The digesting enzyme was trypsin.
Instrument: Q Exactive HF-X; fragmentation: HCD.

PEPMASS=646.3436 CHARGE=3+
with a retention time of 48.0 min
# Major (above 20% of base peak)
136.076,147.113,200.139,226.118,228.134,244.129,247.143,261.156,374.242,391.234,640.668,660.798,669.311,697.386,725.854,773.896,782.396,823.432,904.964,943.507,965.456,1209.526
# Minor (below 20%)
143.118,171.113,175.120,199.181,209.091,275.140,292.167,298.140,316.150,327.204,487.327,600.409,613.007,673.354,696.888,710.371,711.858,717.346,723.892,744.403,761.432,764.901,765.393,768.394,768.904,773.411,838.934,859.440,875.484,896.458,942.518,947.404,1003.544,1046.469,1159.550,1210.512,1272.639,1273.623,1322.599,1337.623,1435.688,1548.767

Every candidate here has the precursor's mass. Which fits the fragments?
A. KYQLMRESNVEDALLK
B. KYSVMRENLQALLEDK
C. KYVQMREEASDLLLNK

C, i.e. KYVQMREEASDLLLNK.

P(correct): 0.99
Peak labels: imm Y 136.076 | y(1) 147.113 | internal VQ-CO 200.139 | internal VQ 228.134 | y(2)-NH3 244.129 | y(2) 261.156 | b(2)-NH3 275.140 | b(2) 292.167 | internal SDL-H2O 298.140 | internal SDL 316.150 | y(3) 374.242 | b(3) 391.234 | y(4) 487.327 | y(5) 600.409 | prec-NH3+++ 640.668 | b(11)-NH3++ 660.798 | b(11)++ 669.311 | b(12)-NH3++ 717.346 | b(12)++ 725.854 | y(13)-H2O++ 764.901 | y(13)-NH3++ 765.393 | y(13)++ 773.896 | b(13)++ 782.396 | y(14)++ 823.432 | b(14)++ 838.934 | y(15)-NH3++ 896.458 | y(15)++ 904.964 | b(11) 1337.623